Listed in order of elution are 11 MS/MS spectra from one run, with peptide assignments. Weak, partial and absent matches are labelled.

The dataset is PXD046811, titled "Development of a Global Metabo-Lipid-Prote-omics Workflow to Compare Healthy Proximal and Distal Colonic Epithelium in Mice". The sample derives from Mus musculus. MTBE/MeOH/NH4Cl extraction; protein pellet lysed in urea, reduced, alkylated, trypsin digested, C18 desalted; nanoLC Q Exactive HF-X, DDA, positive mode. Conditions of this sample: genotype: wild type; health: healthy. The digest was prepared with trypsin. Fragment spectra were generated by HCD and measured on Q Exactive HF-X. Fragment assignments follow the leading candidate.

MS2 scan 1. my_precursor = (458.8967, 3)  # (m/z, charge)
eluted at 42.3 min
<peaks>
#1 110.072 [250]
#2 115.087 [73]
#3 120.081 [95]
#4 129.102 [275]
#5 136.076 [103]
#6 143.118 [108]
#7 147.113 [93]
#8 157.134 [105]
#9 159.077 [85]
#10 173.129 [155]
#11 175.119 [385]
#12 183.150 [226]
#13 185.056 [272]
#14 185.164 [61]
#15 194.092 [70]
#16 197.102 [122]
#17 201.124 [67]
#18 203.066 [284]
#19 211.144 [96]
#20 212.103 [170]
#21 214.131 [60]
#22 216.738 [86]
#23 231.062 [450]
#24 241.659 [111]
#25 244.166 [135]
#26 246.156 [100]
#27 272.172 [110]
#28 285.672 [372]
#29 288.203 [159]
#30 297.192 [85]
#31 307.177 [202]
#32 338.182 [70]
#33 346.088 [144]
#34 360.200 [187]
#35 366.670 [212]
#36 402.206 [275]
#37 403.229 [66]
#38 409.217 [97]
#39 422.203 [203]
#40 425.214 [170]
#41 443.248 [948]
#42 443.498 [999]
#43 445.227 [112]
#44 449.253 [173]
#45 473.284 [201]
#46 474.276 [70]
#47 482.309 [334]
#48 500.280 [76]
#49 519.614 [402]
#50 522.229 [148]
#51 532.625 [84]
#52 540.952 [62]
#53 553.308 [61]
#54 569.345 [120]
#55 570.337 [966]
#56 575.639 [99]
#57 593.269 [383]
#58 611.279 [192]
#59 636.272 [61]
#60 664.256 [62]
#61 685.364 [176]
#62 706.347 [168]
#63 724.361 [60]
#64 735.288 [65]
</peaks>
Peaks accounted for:
175.119  y1 +R
272.172  y2 +P
482.309  y4 +PL
241.659  y4^2
569.345  y5 +S
664.256  b6
Proposed peptide: SKMDSDAASPLPR
Confidence in the match: probable, 90%
Chemical formula: C56H95N17O21S
Calculated mass: 1373.6609 Da
Intensity explained: 9%
Bond coverage: 5 of 12
Protein: Pleckstrin homology-like domain family B member 1 (Phldb1, Q6PDH0)
Protein positions: 968-980
Protein's organism: Mus musculus
Probably co-isolated: DDDPLNAR, 2+, precursor 458.21. Ions: b2 231.062, y2 246.156, b3 346.088, y3 360.200, y4 473.284, y5 570.337, y6 685.364

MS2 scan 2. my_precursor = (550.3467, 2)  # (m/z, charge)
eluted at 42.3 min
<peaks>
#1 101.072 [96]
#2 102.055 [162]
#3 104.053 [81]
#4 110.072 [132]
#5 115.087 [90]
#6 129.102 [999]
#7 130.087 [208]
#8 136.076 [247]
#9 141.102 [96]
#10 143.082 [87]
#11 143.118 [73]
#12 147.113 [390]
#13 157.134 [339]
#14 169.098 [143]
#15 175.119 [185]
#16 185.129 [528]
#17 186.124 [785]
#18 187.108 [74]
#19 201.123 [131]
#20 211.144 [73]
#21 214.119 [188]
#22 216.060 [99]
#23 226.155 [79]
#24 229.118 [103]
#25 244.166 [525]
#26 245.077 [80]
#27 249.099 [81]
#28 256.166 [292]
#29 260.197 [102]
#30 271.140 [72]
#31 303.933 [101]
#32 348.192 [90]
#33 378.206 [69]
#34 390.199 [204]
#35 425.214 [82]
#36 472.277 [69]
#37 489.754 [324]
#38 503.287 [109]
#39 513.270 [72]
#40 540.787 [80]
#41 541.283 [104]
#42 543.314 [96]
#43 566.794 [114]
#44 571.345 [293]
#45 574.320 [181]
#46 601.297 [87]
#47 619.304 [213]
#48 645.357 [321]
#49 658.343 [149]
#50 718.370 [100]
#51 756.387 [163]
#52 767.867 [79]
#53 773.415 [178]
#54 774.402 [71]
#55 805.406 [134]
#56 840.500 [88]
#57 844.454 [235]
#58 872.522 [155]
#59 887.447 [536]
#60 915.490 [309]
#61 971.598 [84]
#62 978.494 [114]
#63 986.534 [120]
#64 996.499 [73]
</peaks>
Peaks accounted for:
147.113  y1 +K
260.197  y2 +L
872.522  y8
971.598  y9 +V
840.500  b8
129.102  y1-H2O
130.087  y1-NH3
211.144  b2-NH3
101.072  imm Q
Proposed peptide: KVNQTVVALK
Confidence in the match: probable, 90%
Chemical formula: C49H90N14O14
Calculated mass: 1098.6761 Da
Intensity explained: 19%
Bond coverage: 4 of 9
Protein: Ribonuclease H2 subunit B (Rnaseh2b, Q80ZV0)
Protein positions: 167-176
Protein's organism: Mus musculus

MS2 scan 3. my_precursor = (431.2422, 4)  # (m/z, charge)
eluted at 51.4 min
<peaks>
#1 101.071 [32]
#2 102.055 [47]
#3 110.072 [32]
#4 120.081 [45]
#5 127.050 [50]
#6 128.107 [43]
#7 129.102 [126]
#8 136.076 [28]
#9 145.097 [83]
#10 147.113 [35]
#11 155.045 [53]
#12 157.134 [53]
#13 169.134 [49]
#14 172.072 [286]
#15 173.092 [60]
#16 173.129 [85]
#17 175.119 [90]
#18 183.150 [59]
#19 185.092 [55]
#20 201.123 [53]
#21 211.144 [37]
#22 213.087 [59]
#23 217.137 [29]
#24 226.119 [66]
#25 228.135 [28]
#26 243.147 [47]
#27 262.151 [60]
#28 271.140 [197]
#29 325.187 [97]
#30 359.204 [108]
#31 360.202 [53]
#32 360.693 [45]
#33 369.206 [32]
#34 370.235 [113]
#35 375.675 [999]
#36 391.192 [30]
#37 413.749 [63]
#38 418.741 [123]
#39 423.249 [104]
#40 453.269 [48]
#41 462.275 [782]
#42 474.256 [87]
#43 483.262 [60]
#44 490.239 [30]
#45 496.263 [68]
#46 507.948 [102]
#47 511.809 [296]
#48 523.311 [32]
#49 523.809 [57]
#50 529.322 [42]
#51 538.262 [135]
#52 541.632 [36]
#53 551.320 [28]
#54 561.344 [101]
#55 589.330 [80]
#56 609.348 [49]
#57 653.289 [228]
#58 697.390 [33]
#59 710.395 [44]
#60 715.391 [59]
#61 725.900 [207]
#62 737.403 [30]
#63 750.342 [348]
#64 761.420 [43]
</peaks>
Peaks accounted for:
175.119  y1 +R
490.239  y3 +WE
715.391  y5 +PK
697.390  y12^2
725.900  y13^2 +G
761.420  y14^2 +A
507.948  y14^3
541.632  y15^3 +T
201.123  b2 +VT
173.129  a2
102.055  imm E
Proposed peptide: VTAGALRPSGPPKWER
Confidence in the match: probable, 90%
Chemical formula: C77H124N24O21
Calculated mass: 1720.9373 Da
Intensity explained: 12%
Bond coverage: 7 of 15
Probably co-isolated: ESLEVQIHPSR, 3+, precursor 432.23. Ions: y2 262.151, y3 359.204, y4 496.263, y5 609.348, y6 737.403

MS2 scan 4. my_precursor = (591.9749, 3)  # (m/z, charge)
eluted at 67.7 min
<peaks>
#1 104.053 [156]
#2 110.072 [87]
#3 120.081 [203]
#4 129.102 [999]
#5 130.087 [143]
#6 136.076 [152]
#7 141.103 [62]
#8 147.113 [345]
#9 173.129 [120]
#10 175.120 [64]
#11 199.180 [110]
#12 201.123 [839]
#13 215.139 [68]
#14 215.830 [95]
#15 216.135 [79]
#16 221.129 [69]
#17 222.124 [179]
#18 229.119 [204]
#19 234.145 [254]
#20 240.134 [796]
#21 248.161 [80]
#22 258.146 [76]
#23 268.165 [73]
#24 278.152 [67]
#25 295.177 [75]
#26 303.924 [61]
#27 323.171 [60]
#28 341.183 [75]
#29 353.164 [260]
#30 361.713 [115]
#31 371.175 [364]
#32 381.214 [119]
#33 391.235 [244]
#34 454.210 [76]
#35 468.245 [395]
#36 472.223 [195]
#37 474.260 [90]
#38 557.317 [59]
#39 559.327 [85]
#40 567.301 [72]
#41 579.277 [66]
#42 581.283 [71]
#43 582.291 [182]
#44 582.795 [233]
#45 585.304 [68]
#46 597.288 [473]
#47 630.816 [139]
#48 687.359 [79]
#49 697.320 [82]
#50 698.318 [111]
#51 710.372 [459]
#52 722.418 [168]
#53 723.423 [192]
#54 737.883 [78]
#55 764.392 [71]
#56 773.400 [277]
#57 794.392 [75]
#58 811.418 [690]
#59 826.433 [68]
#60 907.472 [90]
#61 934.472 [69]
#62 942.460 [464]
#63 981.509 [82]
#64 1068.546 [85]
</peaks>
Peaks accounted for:
147.113  y1 +K
248.161  y2 +T
474.260  y4 +PE
581.283  y10^2
630.816  y11^2 +V
737.883  y13^2 +TI
773.400  y14^2 +A
229.119  b2 +DI
129.102  y1-H2O
130.087  y1-NH3
764.392  y14-H2O^2
201.123  a2
Proposed peptide: DIATIVADKC[Carbamidomethyl]VNPETK
Confidence in the match: confident, 99%
Chemical formula: C75H128N20O27S
Calculated mass: 1772.8979 Da
Intensity explained: 28%
Bond coverage: 7 of 15
Protein: Ribosome maturation protein SBDS (Sbds, P70122)
Protein positions: 110-125
Protein's organism: Mus musculus

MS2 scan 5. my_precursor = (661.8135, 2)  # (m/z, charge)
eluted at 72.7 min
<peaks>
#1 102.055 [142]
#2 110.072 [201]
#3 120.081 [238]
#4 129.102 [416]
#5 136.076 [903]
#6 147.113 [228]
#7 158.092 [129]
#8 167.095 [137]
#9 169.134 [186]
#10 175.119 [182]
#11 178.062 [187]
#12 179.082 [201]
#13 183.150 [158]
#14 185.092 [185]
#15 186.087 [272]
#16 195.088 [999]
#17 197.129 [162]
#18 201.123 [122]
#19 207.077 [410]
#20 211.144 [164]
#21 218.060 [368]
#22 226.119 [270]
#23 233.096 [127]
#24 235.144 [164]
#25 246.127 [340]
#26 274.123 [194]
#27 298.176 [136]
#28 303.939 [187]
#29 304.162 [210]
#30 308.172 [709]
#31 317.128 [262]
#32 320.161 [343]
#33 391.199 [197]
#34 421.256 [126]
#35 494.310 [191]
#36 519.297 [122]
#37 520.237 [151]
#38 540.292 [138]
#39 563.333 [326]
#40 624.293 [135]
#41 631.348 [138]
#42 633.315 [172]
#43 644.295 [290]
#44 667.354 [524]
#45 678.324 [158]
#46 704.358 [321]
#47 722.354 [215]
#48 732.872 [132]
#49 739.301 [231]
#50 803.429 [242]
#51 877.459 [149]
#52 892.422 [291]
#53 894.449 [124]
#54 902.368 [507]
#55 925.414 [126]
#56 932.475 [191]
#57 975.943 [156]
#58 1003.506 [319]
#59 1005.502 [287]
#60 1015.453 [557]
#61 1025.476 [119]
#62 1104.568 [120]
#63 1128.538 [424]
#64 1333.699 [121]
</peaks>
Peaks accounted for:
175.119  y1 +R
739.301  y5
902.368  y6 +Y
1015.453  y7 +L
1128.538  y8 +L
195.088  b2 +GH
308.172  b3 +L
421.256  b4 +L
158.092  y1-NH3
167.095  a2
110.072  imm H
136.076  imm Y
Proposed peptide: GHLLYMLC[Carbamidomethyl]C[Carbamidomethyl]R
Confidence in the match: confident, 99%
Chemical formula: C56H91N17O14S3
Calculated mass: 1321.6094 Da
Intensity explained: 31%
Bond coverage: 5 of 9

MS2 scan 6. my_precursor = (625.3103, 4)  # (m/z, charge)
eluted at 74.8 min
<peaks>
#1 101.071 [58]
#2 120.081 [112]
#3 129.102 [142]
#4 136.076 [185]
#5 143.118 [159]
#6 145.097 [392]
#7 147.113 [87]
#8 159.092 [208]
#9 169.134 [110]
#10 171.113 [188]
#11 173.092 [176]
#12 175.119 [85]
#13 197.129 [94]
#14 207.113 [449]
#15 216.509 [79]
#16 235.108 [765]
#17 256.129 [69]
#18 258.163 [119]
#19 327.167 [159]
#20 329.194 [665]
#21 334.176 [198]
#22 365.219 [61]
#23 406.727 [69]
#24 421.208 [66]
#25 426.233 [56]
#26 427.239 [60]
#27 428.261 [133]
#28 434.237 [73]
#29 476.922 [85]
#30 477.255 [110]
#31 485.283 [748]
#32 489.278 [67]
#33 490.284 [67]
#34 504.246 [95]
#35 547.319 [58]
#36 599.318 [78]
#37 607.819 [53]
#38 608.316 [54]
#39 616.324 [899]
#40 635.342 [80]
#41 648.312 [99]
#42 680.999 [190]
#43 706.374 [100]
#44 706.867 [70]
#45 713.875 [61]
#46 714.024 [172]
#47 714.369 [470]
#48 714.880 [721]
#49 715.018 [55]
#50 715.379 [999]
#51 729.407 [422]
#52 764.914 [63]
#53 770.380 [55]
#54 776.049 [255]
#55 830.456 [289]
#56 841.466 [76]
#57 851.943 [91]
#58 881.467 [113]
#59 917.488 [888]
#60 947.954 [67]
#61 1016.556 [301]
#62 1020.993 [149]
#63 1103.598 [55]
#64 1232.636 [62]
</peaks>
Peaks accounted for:
147.113  y1 +K
365.219  y3 +AF
1020.993  y17^2
680.999  y17^3
714.024  y18^3 +V
776.049  y19^3 +W
173.092  b2 +TA
129.102  y1-H2O
145.097  a2
120.081  imm F
136.076  imm Y
159.092  imm W
Proposed peptide: TAWVFDDKYKRPGYGAYDAFK
Confidence in the match: probable, 90%
Chemical formula: C119H164N28O32
Calculated mass: 2497.2066 Da
Intensity explained: 16%
Bond coverage: 5 of 20
Protein: Eukaryotic translation initiation factor 2 subunit 1 (Eif2s1, Q6ZWX6)
Protein positions: 134-154
Protein's organism: Mus musculus
Probably co-isolated: AYVSTLMGVPGR, 2+, precursor 625.83. Ions: y1 175.119, b2 235.108, y3 329.194, b3 334.176, b4 421.208, y4 428.261, y5 485.283, y6 616.324, b6 635.342, y7 729.407, y8 830.456, y9 917.488, y10 1016.556

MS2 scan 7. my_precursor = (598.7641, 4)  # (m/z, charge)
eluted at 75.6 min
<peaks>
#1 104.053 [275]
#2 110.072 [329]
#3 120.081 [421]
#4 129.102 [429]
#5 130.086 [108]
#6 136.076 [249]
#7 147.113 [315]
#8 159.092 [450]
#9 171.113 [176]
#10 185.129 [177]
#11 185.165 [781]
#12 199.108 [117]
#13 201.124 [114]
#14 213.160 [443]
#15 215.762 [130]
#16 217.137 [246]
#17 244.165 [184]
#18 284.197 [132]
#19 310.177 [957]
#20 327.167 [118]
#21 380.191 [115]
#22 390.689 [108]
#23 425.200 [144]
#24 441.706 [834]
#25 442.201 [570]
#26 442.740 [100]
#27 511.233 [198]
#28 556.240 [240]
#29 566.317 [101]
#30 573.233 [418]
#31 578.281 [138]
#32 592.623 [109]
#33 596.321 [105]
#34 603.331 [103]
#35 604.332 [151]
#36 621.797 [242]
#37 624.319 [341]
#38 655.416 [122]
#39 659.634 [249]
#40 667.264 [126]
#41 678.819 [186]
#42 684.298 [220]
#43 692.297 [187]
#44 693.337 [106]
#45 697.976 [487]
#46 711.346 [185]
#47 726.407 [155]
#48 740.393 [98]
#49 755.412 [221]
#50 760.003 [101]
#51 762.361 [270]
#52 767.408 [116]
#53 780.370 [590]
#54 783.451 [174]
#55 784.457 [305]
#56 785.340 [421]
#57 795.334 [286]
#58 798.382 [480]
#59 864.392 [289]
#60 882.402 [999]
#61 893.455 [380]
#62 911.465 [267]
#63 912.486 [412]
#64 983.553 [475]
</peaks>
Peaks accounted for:
578.281  y10^2
621.797  y11^2 +S
678.819  y12^2 +N
659.634  y17^3
697.976  y18^3 +D
760.003  y19^3 +W
120.081  imm F
136.076  imm Y
159.092  imm W
Proposed peptide: GGWDSRDDFNSGYRDDFLGGR
Confidence in the match: probable, 90%
Chemical formula: C102H142N32O36
Calculated mass: 2391.0264 Da
Intensity explained: 14%
Bond coverage: 6 of 20
Protein: Eukaryotic translation initiation factor 4H (Eif4h, Q9WUK2)
Protein positions: 146-166
Protein's organism: Mus musculus
Probably co-isolated: MLEHLSSLPTQMDYK, 3+, precursor 598.29. Ions: y1 147.113, y2 310.177, y3 425.200, b4 511.233, y4 556.240, b5 624.319, y5 684.298, b6 711.346, b7 798.382, y7 882.402, b8 911.465

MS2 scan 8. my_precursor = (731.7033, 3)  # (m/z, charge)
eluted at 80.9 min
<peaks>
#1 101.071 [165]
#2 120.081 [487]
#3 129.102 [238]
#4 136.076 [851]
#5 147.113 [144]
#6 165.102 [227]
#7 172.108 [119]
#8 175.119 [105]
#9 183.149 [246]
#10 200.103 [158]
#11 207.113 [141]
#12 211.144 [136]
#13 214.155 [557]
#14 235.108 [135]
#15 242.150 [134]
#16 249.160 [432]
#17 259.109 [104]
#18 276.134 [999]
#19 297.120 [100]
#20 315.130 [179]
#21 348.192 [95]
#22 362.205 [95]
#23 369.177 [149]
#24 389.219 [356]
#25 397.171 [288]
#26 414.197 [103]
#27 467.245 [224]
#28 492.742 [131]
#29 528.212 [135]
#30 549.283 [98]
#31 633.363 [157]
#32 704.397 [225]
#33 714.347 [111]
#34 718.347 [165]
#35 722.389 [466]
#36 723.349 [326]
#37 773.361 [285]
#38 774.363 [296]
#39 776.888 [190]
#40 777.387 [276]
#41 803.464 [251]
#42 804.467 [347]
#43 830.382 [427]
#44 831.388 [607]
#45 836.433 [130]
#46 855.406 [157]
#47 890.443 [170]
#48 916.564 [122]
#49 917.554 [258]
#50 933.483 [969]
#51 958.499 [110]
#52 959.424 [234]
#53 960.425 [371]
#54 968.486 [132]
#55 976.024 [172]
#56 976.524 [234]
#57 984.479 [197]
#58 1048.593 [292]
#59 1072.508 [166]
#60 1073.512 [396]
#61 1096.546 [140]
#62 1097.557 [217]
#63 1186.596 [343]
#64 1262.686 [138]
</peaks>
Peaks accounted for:
175.119  y1 +R
723.349  y6
836.433  y7 +I
933.483  y8 +P
467.245  y8^2
1096.546  y9 +Y
984.479  b8
492.742  b8^2
1097.557  b9 +I
549.283  b9^2
136.076  imm Y
Proposed peptide: LWKENPSEIYPIMNTTTR
Confidence in the match: probable, 90%
Chemical formula: C98H153N25O30S
Calculated mass: 2192.0936 Da
Intensity explained: 21%
Bond coverage: 6 of 17
Protein: Caspase-1 (Casp1, P29452)
Protein positions: 143-160
Protein's organism: Mus musculus
Probably co-isolated: QADVMIVAGTLTNK, 2+, precursor 730.90. Ions: y1 147.113, b2 200.103, b3 315.130, y3 362.205, b4 414.197, y7 704.397, y8 803.464

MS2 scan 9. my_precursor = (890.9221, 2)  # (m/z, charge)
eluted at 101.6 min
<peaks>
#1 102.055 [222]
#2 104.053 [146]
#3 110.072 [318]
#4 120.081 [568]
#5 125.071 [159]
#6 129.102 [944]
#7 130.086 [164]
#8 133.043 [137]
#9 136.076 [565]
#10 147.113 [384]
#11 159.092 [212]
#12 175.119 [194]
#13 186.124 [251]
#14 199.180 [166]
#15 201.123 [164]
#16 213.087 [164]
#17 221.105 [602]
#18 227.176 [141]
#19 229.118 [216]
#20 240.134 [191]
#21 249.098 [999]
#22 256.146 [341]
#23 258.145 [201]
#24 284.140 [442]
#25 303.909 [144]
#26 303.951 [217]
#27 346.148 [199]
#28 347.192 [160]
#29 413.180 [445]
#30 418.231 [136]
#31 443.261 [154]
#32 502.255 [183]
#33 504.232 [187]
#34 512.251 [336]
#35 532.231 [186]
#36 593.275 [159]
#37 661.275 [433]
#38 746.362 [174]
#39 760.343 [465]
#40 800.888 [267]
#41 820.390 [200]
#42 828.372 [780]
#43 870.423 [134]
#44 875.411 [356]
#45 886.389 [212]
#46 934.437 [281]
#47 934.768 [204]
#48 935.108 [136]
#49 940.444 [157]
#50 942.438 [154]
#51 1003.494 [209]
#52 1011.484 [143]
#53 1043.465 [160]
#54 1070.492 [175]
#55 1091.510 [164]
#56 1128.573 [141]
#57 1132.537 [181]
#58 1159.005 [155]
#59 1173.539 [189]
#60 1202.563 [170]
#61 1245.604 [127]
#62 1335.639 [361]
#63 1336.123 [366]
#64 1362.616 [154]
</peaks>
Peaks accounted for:
175.119  y1 +R
940.444  y7
1362.616  y10 +C[Carbamidomethyl]YV
593.275  y9-NH3^2
104.053  imm M
120.081  imm F
133.043  imm C(cam)
136.076  imm Y
Proposed peptide: FGTIC[Carbamidomethyl]YVMMMPFKR
Confidence in the match: possible, 55%

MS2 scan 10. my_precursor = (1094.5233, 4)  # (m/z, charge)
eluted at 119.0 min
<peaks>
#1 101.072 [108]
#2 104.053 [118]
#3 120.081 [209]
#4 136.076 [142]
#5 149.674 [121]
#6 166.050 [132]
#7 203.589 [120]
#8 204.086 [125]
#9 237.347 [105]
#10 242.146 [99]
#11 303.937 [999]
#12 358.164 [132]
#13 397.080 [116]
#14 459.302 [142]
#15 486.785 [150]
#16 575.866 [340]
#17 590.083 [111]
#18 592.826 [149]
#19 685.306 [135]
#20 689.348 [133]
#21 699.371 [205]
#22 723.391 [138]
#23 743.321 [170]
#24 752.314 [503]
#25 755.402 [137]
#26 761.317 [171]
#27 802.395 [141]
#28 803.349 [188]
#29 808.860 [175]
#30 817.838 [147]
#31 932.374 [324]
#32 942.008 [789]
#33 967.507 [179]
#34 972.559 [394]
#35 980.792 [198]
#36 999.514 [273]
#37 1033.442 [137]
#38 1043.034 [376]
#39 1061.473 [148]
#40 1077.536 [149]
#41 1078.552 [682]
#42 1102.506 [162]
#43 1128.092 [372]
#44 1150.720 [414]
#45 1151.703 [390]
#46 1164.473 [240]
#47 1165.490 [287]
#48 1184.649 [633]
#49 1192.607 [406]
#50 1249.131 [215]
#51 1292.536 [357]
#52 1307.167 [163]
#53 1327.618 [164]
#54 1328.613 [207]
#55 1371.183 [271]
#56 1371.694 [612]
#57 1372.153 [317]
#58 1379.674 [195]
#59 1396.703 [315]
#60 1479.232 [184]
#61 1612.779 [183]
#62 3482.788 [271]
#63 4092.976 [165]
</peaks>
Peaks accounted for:
972.559  y8
486.785  y8^2
1184.649  y10 +PD
592.826  y10^2
1396.703  y12 +PD
755.402  y13^2 +L
942.008  y16^2 +PLY
999.514  y17^2 +D
1043.034  y18^2 +S
1078.552  y19^2 +A
1128.092  y20^2 +V
1192.607  y21^2 +E
1249.131  y22^2 +L
1371.183  y24^2 +ED
803.349  b7
932.374  b8 +E
1033.442  b9 +T
1164.473  b10 +M
1292.536  b11 +Q
761.317  b13^2 +QT
1379.674  y12-NH3
752.314  b13-H2O^2
808.860  b14-H2O^2
699.371  PLYLPD internal
101.072  imm Q
104.053  imm M
120.081  imm F
136.076  imm Y
1371.694  y24^2 13C
Proposed peptide: REMDGDVETMQQTIEDLEVASDPLYLPDPDPTKFPINR
Confidence in the match: probable, 90%
Chemical formula: C189H296N48O67S2
Calculated mass: 4374.0672 Da
Intensity explained: 56%
Bond coverage: 18 of 37
Protein: DCC-interacting protein 13-alpha (Appl1, Q8K3H0)
Protein positions: 238-275
Protein's organism: Mus musculus

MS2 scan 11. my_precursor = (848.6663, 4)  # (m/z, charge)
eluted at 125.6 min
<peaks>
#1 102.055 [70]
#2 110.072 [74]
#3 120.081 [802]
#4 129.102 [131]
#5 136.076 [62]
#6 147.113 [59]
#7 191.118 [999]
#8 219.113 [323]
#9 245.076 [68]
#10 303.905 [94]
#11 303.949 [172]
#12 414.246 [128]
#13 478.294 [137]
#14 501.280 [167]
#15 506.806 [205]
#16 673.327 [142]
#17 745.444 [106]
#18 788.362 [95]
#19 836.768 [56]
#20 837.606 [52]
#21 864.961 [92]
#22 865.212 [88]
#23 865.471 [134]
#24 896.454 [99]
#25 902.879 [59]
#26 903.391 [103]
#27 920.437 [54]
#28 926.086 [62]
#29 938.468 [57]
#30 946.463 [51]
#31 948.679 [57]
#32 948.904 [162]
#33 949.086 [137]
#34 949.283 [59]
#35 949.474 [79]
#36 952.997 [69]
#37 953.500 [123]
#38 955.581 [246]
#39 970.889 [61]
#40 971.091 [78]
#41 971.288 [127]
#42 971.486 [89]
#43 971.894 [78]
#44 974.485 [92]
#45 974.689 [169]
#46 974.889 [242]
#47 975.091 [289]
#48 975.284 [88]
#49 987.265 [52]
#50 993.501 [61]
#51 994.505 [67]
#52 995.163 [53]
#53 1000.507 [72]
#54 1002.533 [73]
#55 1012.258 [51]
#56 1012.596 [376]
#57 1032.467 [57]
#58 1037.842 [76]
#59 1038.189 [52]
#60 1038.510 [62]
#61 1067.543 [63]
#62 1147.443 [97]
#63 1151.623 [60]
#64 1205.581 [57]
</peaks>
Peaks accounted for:
414.246  y4
501.280  y5 +S
673.327  y7 +GD
788.362  y8 +D
903.391  y9 +D
1147.443  y11 +DE
896.454  b16^2
952.997  b17^2 +L
1002.533  b18^2 +V
102.055  imm E
136.076  imm Y
953.500  b17^2 13C
Proposed peptide: KASQYLSESIAEEIKNLVGALDEDDGDSPAAR
Confidence in the match: probable, 90%
Chemical formula: C143H231N39O56
Calculated mass: 3390.6427 Da
Intensity explained: 15%
Bond coverage: 9 of 31
Protein: Ankyrin repeat domain-containing protein SOWAHC (Sowahc, Q8C0J6)
Protein positions: 364-395
Protein's organism: Mus musculus